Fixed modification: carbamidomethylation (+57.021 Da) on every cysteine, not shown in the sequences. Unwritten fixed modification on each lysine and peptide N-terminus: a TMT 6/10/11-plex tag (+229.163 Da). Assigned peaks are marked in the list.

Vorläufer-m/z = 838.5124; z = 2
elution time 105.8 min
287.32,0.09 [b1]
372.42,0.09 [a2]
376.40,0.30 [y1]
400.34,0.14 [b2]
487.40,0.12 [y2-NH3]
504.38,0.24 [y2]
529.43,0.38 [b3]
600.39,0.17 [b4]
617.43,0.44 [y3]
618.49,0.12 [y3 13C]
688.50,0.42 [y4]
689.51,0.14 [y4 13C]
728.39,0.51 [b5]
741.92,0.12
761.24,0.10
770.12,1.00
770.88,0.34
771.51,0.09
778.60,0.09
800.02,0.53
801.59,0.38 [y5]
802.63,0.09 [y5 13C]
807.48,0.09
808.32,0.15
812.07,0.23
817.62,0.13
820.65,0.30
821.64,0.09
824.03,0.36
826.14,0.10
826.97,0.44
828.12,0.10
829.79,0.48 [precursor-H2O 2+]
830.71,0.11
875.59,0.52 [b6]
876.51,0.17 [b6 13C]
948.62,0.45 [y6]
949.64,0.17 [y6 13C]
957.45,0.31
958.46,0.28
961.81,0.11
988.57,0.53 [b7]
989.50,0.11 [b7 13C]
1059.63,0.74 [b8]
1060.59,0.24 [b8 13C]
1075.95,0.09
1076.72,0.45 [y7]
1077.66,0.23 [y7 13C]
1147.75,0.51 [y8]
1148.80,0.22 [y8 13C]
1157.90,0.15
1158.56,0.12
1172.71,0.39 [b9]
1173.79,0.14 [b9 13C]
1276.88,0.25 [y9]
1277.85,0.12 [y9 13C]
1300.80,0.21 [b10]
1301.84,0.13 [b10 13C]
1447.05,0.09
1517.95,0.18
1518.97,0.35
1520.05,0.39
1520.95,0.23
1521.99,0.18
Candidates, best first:
#1 GIEAQFLALQK, probability 99%
Modified residues: only the fixed ones; Molecular formula: C72[13C]8H132N16[15N]2O20; Theoretical neutral mass: 1675.0074 Da; Intensity explained: 59%

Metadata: The sample originates from Homo sapiens. Experimental condition: material: GFP-trap pulldown from cultured cells; treatment: GFP-trap pull-down; method: TMT 10plex, high-pH fractionated, SPS-MS3, Proteome Discoverer result file. The proteins underwent trypsin digestion. The fragments were produced by CID. Fragment tolerance: 0.5 m/z.